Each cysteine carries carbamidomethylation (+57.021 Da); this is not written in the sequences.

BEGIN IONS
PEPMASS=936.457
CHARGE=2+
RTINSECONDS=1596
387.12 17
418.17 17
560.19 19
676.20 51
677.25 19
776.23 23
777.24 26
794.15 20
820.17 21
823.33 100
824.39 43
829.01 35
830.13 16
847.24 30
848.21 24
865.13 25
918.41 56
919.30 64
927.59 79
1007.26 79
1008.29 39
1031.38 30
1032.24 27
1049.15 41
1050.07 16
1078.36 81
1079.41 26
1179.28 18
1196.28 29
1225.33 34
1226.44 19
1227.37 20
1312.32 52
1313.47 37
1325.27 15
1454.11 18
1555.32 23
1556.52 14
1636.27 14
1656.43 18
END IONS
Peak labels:
y4 418.17
b5 560.19
y6 676.20
y6 isotope 677.25
b7-H2O 776.23
b7-NH3 777.24
b7 794.15
y7 823.33
y7 isotope 824.39
y15++ 829.01
b8-H2O 847.24
b8 865.13
precursor-H2O++ 927.59
y9 1007.26
y9 isotope 1008.29
b10-H2O 1031.38
b10 1049.15
b10 isotope 1050.07
y10 1078.36
y10 isotope 1079.41
b11-NH3 1179.28
b11 1196.28
y11 1225.33
y11 isotope 1226.44
y12 1312.32
y12 isotope 1313.47
b12 1325.27
y14 1555.32
y15 1656.43
Candidate: SQTNESFAALFEESIAK
Confidence: very strong, 99%
Mods: none
Monoisotopic mass: 1870.8949 Da
Intensity explained: 78%
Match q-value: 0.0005
Measured neutral mass: 1870.899 Da
Residues the ladder does not order: S1-Q2, N4-E5, A9-L10, S14-K17

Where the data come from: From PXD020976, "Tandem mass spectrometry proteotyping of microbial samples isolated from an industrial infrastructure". Digest: trypsin. Spectra were acquired on LTQ Orbitrap. Fragment tolerance: 0.5 m/z.